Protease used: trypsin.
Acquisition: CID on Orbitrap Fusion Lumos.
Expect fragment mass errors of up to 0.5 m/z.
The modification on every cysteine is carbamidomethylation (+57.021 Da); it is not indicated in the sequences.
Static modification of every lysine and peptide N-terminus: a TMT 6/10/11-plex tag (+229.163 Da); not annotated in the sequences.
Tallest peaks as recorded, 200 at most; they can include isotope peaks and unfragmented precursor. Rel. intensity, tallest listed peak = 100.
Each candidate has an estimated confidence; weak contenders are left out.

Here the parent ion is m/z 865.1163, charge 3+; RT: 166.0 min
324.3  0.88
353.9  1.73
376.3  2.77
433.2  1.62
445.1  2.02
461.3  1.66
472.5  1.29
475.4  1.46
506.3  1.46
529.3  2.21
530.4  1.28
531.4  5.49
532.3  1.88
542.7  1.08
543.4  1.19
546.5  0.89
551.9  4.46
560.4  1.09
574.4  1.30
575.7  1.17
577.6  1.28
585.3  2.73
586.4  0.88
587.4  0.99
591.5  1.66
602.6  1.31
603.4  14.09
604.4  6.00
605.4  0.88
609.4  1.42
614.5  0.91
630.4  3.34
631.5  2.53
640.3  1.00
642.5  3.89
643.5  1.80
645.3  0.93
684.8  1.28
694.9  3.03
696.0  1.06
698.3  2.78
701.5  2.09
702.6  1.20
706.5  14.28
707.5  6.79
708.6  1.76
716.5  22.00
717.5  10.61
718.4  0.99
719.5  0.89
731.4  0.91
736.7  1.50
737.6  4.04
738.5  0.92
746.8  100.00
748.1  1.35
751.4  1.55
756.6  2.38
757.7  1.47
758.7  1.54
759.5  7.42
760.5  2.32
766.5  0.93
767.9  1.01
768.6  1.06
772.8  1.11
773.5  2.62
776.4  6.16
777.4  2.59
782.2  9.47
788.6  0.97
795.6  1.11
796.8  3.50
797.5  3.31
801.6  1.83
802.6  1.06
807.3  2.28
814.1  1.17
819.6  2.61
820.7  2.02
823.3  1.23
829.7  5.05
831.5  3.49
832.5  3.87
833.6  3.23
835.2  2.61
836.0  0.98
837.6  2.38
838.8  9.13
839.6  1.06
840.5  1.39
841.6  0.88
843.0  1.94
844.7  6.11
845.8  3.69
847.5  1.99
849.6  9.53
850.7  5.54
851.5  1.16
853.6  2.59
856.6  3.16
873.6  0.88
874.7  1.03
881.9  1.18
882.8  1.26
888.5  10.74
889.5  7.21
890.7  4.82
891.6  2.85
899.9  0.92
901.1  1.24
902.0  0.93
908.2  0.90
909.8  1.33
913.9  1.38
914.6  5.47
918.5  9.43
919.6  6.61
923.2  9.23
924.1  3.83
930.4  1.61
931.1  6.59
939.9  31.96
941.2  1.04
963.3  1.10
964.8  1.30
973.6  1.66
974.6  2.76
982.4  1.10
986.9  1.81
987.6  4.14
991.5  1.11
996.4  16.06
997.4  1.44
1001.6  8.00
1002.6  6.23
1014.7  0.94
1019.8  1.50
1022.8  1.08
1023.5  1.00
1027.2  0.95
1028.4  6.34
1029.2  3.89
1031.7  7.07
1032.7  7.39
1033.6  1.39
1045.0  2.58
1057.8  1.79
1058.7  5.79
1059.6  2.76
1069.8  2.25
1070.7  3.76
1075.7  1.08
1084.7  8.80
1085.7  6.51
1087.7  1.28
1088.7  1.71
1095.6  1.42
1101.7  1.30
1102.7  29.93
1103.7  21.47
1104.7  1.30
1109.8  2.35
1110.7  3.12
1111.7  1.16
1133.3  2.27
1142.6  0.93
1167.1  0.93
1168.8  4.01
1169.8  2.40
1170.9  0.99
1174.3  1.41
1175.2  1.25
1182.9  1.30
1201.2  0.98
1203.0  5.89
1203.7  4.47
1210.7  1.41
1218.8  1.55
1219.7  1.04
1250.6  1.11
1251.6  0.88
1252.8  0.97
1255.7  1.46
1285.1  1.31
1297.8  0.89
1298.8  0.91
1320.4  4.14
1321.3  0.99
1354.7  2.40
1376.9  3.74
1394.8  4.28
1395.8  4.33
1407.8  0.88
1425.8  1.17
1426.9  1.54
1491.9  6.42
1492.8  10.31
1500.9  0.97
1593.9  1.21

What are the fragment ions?
y5 (603.4) | y6 (716.5) | y7 (831.5) | y8 (918.5) | y9 (1031.7) | y10 (1168.8) | y12 (1394.8) | y13 (1491.9) | y13²⁺ (746.8) | y15²⁺ (853.6) | y20²⁺ (1133.3) | b3 (531.4) | b4 (630.4) | b5 (759.5) | b6 (888.5) | b7 (1001.6) | b8 (1102.7) | b12²⁺ (782.2) | b13²⁺ (838.8) | b15²⁺ (939.9) | b16²⁺ (996.4) | b8-H2O (1084.7) | b3 isotope (532.3) | y5 isotope (604.4) | y6 isotope (717.5) | b5 isotope (760.5) | b6 isotope (889.5) | y8 isotope (919.6) | b7 isotope (1002.6) | b8-H2O isotope (1085.7) | b8 isotope (1103.7) | y10 isotope (1169.8) | y12 isotope (1395.8)

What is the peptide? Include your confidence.
VSDVEELTPPEHLSDLPPFSR, almost certain

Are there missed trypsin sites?
Count: 0.

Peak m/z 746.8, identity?
Peak m/z 746.8 -> y13²⁺: the last 13 residues (PPEHLSDLPPFSR), charge 2+.

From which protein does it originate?
Condensin-2 complex subunit G2 (NCAPG2, Q86XI2), residues 1026 to 1046.